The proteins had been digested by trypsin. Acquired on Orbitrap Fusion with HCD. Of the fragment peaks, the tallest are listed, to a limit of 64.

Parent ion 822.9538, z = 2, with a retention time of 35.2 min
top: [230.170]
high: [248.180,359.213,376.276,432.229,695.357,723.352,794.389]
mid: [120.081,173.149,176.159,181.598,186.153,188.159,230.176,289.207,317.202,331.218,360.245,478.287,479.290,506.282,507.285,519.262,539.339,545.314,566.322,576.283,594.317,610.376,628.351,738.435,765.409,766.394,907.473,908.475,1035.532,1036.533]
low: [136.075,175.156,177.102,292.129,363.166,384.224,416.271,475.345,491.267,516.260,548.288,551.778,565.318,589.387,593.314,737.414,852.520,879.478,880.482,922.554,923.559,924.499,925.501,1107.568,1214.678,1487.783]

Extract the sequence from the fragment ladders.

The uncharged mass of the precursor at m/z 822.9538 (2+) is 1643.893 Da.

Beginning at water plus a proton (19.018), read the y ions from the C-terminus:
y1 376.276: +357.258 = K(+229.16)
y2 539.339: +163.063 = Y
y3 610.376: +71.037 = A
y4 738.435: +128.059 = Q
y6 922.554: +184.119 = a gap that could be A + L/I
Whole peptide (MH+) minus the last y ion: 722.35 = a gap of unknown composition

b ladder, read from the N-terminal end, beginning with a proton (1.007):
b1 317.202: +316.195 = S with the terminal +229.16
b2 432.229: +115.027 = D
b3 519.262: +87.033 = S
b4 576.283: +57.021 = G
b5 723.352: +147.069 = F
b6 794.389: +71.037 = A
b7 907.473: +113.084 = L/I
b8 1035.532: +128.059 = Q
Remainder from the last b ion to MH+ minus water: 591.36 = a gap of unknown composition

matched_peptide = [TMT6plex]-SDSGFAIQAYK[TMT6plex]; calculated_mass = 1643.892 Da. Caveat: nothing in these steps tells L from I.

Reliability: 99%
Fragment matches:
m/z 120.081: immonium F
m/z 136.075: immonium Y
m/z 230.170: tag ion
m/z 289.207: a1
m/z 292.129: SGF internal
m/z 317.202: b1
m/z 363.166: QAY internal
m/z 376.276: y1
m/z 384.224: AIQA internal
m/z 432.229: b2
m/z 491.267: a3
m/z 519.262: b3
m/z 539.339: y2
m/z 548.288: a4
m/z 576.283: b4
m/z 610.376: y3
m/z 695.357: a5
m/z 723.352: b5
m/z 738.435: y4
m/z 766.394: a6
m/z 794.389: b6
m/z 879.478: a7
m/z 880.482: a7 isotope
m/z 907.473: b7
m/z 922.554: y6
m/z 1035.532: b8